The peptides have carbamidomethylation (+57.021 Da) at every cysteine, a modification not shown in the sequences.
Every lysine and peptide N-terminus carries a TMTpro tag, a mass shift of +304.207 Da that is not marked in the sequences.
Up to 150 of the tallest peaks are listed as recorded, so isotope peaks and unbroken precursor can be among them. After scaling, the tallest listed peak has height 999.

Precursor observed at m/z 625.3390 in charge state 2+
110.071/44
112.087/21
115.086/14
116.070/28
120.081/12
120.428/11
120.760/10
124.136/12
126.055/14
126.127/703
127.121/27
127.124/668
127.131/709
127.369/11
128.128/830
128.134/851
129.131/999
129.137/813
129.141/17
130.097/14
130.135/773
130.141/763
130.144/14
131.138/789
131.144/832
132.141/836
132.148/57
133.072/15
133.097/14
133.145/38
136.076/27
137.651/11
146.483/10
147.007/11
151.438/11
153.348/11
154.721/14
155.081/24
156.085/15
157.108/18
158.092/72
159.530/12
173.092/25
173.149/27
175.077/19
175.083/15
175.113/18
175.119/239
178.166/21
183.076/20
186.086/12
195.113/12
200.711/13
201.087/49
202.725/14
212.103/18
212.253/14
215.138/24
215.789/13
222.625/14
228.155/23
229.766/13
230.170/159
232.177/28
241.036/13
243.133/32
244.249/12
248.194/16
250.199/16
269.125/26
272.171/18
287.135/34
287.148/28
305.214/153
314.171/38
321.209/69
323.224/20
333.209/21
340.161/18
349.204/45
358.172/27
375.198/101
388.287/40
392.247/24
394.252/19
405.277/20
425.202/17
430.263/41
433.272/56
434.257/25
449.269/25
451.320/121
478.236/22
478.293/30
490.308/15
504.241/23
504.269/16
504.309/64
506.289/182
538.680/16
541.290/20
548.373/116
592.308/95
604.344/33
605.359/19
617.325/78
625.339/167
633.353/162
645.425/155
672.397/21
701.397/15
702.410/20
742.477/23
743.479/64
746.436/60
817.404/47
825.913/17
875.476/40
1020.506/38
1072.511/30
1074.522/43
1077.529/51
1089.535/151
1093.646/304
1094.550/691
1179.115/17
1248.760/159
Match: QAEIEAER
Conf.: very strong
Formula: C46[13C]7H89N13[15N]2O19 | Matched intensity: 74% | Bond coverage: 6 of 7 | Precursor neutral mass: 1248.663 Da
Explained peaks: 129.13 reporter ion, 128.13 reporter ion, 132.14 reporter ion, 131.14 reporter ion, 128.13 reporter ion, 129.14 reporter ion, 131.14 reporter ion, 130.14 reporter ion, 130.14 reporter ion, 127.13 reporter ion, 126.13 reporter ion, 127.12 reporter ion, 175.12 y1, 625.34 precursor^2, 633.35 b3, 305.21 whole tag, 375.20 y3, 617.33 y5, 158.09 y1-NH3, 504.31 b2, 746.44 b4, 132.15 reporter ion, 433.27 b1, 817.40 y7, 875.48 b5, 133.15 reporter ion, 314.17 internal-AEI, 287.14 y2-NH3, 358.17 y3-NH3, 127.12 reporter ion, 504.24 y4, 112.09 immonium R-NH3, 405.28 a1, 605.36 a3, 157.11 y1-H2O, 129.14 reporter ion, 130.14 reporter ion

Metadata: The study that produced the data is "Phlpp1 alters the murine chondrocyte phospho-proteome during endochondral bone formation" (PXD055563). This sample is of Mus musculus origin. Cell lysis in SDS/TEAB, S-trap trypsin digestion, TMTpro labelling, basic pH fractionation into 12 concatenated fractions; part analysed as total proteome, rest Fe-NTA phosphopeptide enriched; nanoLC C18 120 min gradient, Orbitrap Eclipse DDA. Sample conditions: material: chondrocytes; extract: total protein (unenriched); fraction: 07. Digestion: trypsin.